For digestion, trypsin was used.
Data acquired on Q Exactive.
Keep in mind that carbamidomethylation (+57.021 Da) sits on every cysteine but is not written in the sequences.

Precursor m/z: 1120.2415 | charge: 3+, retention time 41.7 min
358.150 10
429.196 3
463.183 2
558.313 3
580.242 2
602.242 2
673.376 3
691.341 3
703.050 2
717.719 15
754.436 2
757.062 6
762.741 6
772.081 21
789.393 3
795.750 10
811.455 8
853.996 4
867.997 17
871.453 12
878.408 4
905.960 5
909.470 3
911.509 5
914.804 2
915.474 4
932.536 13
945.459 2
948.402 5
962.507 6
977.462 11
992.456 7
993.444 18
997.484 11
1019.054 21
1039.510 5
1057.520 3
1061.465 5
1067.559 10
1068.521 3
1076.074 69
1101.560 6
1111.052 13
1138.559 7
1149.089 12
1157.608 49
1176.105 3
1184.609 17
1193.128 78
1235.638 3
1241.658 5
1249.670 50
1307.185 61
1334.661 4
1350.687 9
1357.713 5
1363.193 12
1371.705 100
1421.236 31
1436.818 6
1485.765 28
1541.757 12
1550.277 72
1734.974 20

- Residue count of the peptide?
  30 residues long.

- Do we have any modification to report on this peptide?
  Modifications to report: none.

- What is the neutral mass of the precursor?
  A neutral mass of 3357.703 Da follows from (m/z − 1.00728) × 3.

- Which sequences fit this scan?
  1. YPVVVRFAKVNYANISTNNYALDEVEEVAA	high, 99%

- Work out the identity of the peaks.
  754.44 [b13++]; 811.46 [b14++]; 868.00 [b15++]; 911.51 [b16++]; 932.54 [b8]; 1019.05 [b18++]; 1067.56 [b19-NH3++]; 1076.07 [b19++]; 1149.09 [b20-NH3++]; 1157.61 [b20++]; 1184.61 [b21-NH3++]; 1193.13 [b21++]; 1249.67 [b22++]; 1307.19 [b23++]; 1363.19 [b24-NH3++]; 1371.71 [b24++]; 1421.24 [b25++]; 1436.82 [b12]; 1485.77 [b26++]; 1541.76 [b27-NH3++]; 1550.28 [b27++]; 1734.97 [b15]

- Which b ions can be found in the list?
  b8, b12, b13, b14, b15, b16, b18, b19, b20, b21, b22, b23, b24, b25, b26 and b27.